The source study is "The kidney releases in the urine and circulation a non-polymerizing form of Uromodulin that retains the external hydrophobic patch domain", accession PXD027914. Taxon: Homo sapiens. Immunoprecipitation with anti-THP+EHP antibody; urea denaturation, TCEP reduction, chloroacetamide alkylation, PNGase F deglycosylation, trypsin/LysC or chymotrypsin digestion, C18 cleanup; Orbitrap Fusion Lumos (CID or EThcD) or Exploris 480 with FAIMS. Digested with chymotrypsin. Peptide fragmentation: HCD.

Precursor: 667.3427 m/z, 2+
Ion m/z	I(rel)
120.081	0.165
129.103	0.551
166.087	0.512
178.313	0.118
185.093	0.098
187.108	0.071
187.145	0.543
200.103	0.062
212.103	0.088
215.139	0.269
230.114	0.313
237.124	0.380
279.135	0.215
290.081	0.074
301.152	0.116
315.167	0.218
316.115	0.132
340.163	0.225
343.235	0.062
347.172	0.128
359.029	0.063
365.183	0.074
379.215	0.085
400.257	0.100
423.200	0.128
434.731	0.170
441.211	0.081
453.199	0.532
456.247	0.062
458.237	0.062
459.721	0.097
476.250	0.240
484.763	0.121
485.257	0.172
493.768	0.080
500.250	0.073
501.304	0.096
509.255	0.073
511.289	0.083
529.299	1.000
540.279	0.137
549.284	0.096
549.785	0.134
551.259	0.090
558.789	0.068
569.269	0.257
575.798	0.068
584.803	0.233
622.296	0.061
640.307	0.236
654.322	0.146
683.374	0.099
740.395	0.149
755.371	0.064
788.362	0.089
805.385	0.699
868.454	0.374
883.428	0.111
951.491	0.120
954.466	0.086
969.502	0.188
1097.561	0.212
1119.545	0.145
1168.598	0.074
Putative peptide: TLKGEPGGQTQAF (0.99)
Mods: none
Molecular formula: C58H92N16O20
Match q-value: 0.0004
Protein match: Phenazine biosynthesis-like domain-containing protein (PBLD, P30039)
Organism: Homo sapiens
Order not fixed by the main ion series: T1-L2, P6-G7
Peak assignments:
120.081,imm F
166.087,y1
187.145,a2
200.103,int. QA
212.103,int. PGG
215.139,b2
230.114,int. QT
237.124,y2
301.152,int. TQA
315.167,int. KGE
340.163,int. PGGQ
343.235,b3
347.172,y3-18
365.183,y3
400.257,b4
434.731,b9^2
441.211,int. PGGQT
476.250,b10-18^2
485.257,b10^2
501.304,a5
511.289,b5-18
529.299,b5
540.279,b11-18^2
549.284,b11^2
569.269,int. PGGQTQ
575.798,b12-18^2
584.803,b12^2
683.374,b7
740.395,b8
788.362,y8-17
805.385,y8
868.454,b9
951.491,b10-18
969.502,b10
1097.561,b11
1119.545,y11
1168.598,b12